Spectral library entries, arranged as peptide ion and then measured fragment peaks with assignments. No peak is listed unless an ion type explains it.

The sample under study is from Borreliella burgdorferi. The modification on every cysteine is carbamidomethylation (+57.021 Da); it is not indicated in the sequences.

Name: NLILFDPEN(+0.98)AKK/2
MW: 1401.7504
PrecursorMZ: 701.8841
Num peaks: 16
102.055 22 E immonium
120.081 14 F immonium
129.102 100 y1-H2O+
130.086 17 y1-NH3+
147.113 24 y1+
200.140 47 a2+
228.134 43 b2+
341.219 27 b3+
346.246 15 y3+
461.273 16 y4+
541.263 6 internal PEN(+0.98)AK
687.369 56 y6+
802.395 9 y7+
949.466 18 y8+
1062.548 25 y9+
1175.628 14 y10+
Assignment confidence: 99%